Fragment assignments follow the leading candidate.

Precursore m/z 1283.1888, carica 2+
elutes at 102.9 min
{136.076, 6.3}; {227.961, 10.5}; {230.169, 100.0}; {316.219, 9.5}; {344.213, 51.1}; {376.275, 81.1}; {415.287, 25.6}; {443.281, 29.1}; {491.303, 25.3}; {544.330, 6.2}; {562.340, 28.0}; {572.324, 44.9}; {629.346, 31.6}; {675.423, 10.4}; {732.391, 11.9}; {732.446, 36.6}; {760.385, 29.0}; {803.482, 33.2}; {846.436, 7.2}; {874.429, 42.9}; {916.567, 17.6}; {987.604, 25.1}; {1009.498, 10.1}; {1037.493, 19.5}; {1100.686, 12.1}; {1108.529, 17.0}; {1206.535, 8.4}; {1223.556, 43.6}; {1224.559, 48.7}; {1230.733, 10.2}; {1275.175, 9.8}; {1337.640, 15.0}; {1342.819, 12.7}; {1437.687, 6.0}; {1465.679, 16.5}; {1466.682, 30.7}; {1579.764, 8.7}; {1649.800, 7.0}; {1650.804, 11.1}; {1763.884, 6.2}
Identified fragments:
imm Y 136.076
intact tag 230.169
a1 316.219
b1 344.213
y1 376.275
a2 415.287
b2 443.281
y2 491.303
a3 544.330
y3 562.340
b3 572.324
b4 629.346
y4 675.423
a5 732.391
y5 732.446
b5 760.385
y6 803.482
a6 846.436
b6 874.429
y7 916.567
y8 987.604
a7 1009.498
b7 1037.493
y9 1100.686
b8 1108.529
b9-NH3 1206.535
b9 1223.556
b9 iso1 1224.559
y11 1342.819
a11 1437.687
b11 1465.679
b13 1649.800
b13 iso1 1650.804
Likeliest peptide: [TMT6plex]-NVEGMNYADIEIALAGLADK[TMT6plex]
Confidence in the match: confident
Mods: a TMT 6/10/11-plex tag on the N-terminus and a TMT 6/10/11-plex tag on K20; Molecular formula: C107[13C]8H187N25[15N]2O36S; Calculated mass: 2564.3562 Da; Intensity explained: 90%; Bonds covered: 18 of 19; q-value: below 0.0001; Measured neutral mass: 2564.363 Da

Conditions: Derived from Drosophila melanogaster. The sample: material: embryos; time: 18-24 h after egg laying; extract: anti-HA immunoprecipitation; mixed conditions: BRWD3-HA IP and Oregon-R control IP, 3 replicates each. The digestion used trypsin. Instrument: Orbitrap Fusion (fragmentation by HCD).